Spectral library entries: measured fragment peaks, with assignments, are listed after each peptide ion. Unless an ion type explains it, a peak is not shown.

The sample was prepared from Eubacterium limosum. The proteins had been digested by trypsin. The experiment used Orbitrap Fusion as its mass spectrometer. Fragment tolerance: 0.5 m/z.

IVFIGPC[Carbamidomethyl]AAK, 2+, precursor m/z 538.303
185.10 368 a2
213.18 345 b2
360.23 310 b3
432.48 767 y8++
445.28 147 a4
473.21 467 b4
474.31 129 b4 M+1
481.80 65 y9++
528.24 116 y5-H2O
529.48 235 p-H2O++
546.21 318 y5
547.17 117 y5 M+1
603.28 854 y6
604.16 340 y6 M+1
716.32 287 y7
717.20 86 y7 M+1
863.40 999 y8
864.35 627 y8 M+1
929.57 134 b9
930.46 79 b9 M+1
962.45 95 y9
Probability correct: 99%

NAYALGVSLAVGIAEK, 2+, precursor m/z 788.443
347.12 463 y3
460.26 347 y4
517.32 999 y5
518.31 286 y5 M+1
616.33 529 y6
731.33 346 y15++
779.41 589 p-H2O++
871.32 289 b9-H2O
887.53 443 y9
889.55 199 b9
942.44 191 b10-H2O
960.56 396 b10
961.57 199 b10 M+1
1043.65 652 y11
1059.48 674 b11
1116.65 365 b12
1227.65 239 y13
1229.75 318 b13
Probability correct: 99%

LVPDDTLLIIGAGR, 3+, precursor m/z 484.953
185.19 74 a2
213.17 192 b2
293.65 81 y6++
303.13 47 y3
360.14 580 y4
361.13 109 y4 M+1
434.26 75 b8++
473.26 134 y5
490.93 39 b9++
547.39 999 b10++
575.99 132 b11++
586.51 56 y6
611.40 106 b12++
620.98 840 y12++
867.52 53 b8
980.44 37 b9
Probability correct: 99%